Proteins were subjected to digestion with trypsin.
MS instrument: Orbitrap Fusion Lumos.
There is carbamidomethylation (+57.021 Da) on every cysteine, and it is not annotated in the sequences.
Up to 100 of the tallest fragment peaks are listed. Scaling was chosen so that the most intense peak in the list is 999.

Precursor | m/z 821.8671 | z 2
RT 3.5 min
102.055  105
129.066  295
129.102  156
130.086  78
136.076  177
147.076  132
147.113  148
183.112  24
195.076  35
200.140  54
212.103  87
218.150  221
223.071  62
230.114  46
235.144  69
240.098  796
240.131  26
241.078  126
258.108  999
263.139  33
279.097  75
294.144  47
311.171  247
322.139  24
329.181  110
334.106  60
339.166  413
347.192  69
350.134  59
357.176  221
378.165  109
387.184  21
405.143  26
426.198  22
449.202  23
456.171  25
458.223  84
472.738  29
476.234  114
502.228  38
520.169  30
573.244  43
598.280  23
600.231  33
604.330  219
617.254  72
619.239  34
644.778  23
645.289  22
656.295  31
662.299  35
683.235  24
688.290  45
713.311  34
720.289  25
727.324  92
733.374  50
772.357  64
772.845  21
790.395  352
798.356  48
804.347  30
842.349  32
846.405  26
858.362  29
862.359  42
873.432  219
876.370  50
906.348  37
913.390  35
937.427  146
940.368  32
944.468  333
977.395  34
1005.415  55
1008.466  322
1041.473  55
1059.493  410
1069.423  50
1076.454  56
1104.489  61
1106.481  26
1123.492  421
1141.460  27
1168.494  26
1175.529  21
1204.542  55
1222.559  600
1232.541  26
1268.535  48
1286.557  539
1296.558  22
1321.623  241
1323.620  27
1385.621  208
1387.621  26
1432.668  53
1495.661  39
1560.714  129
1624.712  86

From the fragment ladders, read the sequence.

The precursor at m/z 821.8671, charge 2+, has a neutral mass of 1641.720 Da.

Reading the y ions from the C-terminus, with water plus a proton (19.018) as the start:
y1 147.113: +128.095 = K
y2 218.150: +71.037 = A
y3 347.192: +129.042 = E
y4 476.234: +129.042 = E
y5 604.330: +128.096 = K
y6 733.374: +129.044 = E
y7 790.395: +57.021 = G
y8 937.427: +147.032 = M(+15.99)
y9 1008.466: +71.039 = A
y10 1123.492: +115.026 = D
y11 1286.557: +163.065 = Y
y12 1385.621: +99.064 = V
Last y ion to MH+: 257.11 = possibly A + W, or E + Q (order not shown)

b ladder from the N-terminus, baseline proton = 1.007:
b2 258.108: +257.101 = possibly A + W, or C(+57.02) + P, or E + Q (order not shown)
b3 357.176: +99.068 = V

Putting the steps together: <gap 257.101>VYDAM(+15.99)GEKEEAK. This is not a full sequence.

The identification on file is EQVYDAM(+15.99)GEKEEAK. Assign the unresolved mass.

257.101: EQ, 257.101 by calculation
The whole peptide comes to 1641.719 Da, against 1641.720 measured.

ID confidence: 99%
Marked peaks:
* 258.108 = b2
* 240.098 = b2-H2O
* 1222.559 = y11-CH4SO
* 1286.557 = y11
* 1123.492 = y10
* 339.166 = b3-H2O
* 1059.493 = y10-CH4SO
* 790.395 = y7
* 944.468 = y9-CH4SO
* 1008.466 = y9
* 1321.623 = y12-CH4SO
* 218.150 = y2
* 357.176 = b3
* 873.432 = y8-CH4SO
* 604.330 = y5
* 1385.621 = y12
* 136.076 = imm. Y
* 129.102 = y1-H2O
* 147.113 = y1
* 937.427 = y8
* 241.078 = b2-NH3
* 476.234 = y4
* 329.181 = a3
* 378.165 = int(VYD)
* 102.055 = a1
* 458.223 = y4-H2O
* 130.086 = y1-NH3
* 279.097 = int(YD)
* 617.254 = b5-H2O
* 347.192 = y3
* 235.144 = int(VY-CO)
* 334.106 = int(DAM(+15.99))
* 350.134 = int(YDA)
* 200.140 = y2-H2O
* 733.374 = y6
* 1268.535 = y11-H2O
* 230.114 = a2
* 688.290 = b6-H2O
* 1495.661 = y13-H2O
* 502.228 = b4-H2O
* 263.139 = int(VY)
* 1232.541 = b11-CH4SO
* 405.143 = int(AM(+15.99)GE)
* 449.202 = int(VYDA)
* 387.184 = y7-NH3(2+)